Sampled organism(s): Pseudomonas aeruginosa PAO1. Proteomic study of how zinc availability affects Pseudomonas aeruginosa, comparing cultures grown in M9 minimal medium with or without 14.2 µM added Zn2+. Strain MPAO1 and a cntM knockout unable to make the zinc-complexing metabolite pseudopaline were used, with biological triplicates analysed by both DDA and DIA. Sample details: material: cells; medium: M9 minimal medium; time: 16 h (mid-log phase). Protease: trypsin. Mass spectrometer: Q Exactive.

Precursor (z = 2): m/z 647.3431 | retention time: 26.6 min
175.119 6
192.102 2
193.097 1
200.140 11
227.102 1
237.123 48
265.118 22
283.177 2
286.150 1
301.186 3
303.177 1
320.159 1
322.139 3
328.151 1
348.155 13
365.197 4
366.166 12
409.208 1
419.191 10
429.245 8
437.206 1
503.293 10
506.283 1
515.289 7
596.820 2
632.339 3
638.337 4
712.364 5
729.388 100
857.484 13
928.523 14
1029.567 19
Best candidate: TYTAKPETVQR (near certain, 99%)
Mass error: -0.6 ppm
Explained intensity: 98%
From protein: Large ribosomal subunit protein uL13 (rplM, Q9HVY2)
Peak labels: 175.119 is y1 | 303.177 is y2 | 503.293 is y4 | 632.339 is y5 | 729.388 is y6 | 365.197 is y6 2+ | 857.484 is y7 | 429.245 is y7 2+ | 928.523 is y8 | 1029.567 is y9 | 515.289 is y9 2+ | 596.820 is y10 2+ | 265.118 is b2 | 366.166 is b3 | 437.206 is b4 | 286.150 is y2-NH3 | 712.364 is y6-NH3 | 506.283 is y9-H2O 2+ | 348.155 is b3-H2O | 419.191 is b4-H2O | 237.123 is a2 | 409.208 is a4 | 638.337 is prec-H2O 2+ | 200.140 is int. AK | 227.102 is int. PE | 283.177 is int. TAK-H2O | 301.186 is int. TAK | 328.151 is int. PET